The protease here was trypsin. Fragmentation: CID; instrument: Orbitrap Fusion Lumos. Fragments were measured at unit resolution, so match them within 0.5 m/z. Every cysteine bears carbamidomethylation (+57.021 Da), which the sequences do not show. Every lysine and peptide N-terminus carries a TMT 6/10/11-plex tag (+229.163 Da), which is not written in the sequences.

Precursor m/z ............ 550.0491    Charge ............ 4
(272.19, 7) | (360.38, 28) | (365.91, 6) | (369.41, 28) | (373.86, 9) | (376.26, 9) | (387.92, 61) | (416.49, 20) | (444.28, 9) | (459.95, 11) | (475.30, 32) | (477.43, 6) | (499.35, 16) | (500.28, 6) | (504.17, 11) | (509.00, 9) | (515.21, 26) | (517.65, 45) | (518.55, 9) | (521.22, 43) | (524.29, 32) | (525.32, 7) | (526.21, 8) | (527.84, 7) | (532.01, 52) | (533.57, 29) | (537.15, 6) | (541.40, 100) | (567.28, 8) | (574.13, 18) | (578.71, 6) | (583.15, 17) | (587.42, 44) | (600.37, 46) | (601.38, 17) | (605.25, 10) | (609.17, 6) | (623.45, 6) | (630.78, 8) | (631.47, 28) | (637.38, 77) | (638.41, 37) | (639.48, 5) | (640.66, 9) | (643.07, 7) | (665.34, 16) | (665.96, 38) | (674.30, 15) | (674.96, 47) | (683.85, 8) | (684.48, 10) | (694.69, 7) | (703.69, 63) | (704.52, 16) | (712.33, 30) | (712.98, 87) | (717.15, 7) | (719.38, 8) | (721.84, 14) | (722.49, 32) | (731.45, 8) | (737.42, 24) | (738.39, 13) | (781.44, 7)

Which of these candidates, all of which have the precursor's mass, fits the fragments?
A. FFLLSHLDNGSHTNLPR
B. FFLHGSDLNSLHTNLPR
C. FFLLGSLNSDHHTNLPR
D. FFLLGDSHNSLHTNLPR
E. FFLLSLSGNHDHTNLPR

Chosen: B (FFLHGSDLNSLHTNLPR).

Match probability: 99%
Marked peaks:
637.38  b3
387.92  b4^2
600.37  y5
521.22  y14^3
638.41  b3 M+1
475.30  y13^3
524.29  b2
712.33  y13^2
369.41  y6^2
737.42  y6
416.49  b5^2
574.13  b8^2 or y10-H2O^2
601.38  y5 M+1
499.35  y4
674.30  b10^2
738.39  y6 M+1
459.95  b6^2
640.66  y11^2
630.78  b9^2
719.38  y6-H2O
683.85  y12^2
526.21  y9^2
272.19  y2
525.32  b2 M+1
500.28  y4 M+1